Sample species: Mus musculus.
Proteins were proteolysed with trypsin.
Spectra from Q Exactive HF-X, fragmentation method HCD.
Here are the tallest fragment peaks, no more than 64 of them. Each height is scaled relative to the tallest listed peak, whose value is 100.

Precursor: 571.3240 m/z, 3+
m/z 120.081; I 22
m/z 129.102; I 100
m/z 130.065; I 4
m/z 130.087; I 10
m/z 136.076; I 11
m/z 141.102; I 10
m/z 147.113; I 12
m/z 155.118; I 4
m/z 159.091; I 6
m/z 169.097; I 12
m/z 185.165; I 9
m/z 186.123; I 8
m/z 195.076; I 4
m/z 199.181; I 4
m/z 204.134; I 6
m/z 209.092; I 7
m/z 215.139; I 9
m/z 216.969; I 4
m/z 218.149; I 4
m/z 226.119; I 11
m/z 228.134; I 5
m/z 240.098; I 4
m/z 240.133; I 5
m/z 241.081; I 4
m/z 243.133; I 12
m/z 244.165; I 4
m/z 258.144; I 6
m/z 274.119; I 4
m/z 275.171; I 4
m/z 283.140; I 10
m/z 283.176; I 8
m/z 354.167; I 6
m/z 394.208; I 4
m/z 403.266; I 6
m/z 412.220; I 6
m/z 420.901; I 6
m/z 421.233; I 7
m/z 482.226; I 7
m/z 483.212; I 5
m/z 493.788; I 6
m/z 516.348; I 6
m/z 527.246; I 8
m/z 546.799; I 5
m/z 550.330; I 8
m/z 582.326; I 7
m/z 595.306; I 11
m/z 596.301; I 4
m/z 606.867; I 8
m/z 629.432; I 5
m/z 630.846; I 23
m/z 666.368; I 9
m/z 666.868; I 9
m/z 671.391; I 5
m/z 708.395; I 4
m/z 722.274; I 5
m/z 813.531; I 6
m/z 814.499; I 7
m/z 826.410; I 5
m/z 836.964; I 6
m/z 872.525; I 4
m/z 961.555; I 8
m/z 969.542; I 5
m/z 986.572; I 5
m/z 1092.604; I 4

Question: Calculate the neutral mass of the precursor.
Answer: Using (m/z − 1.00728) × 3, the mass is 1710.950 Da.

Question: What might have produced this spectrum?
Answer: QELELLNNELLKQK
Confidence: 0.99
Not ruled out: -

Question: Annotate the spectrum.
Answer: 129.102: y1-H2O, 130.087: y1-NH3, 147.113: y1, 240.098: b2-H2O, 241.081: b2-NH3, 258.144: y2-NH3, 275.171: y2, 354.167: b3-NH3, 403.266: y3, 482.226: b4-H2O, 483.212: b4-NH3, 493.788: y8²⁺, 516.348: y4, 550.330: y9²⁺, 595.306: b5-H2O, 596.301: b5-NH3, 606.867: y10²⁺, 629.432: y5, 671.391: y11²⁺, 708.395: b6-H2O, 872.525: y7, 969.542: y8-NH3, 986.572: y8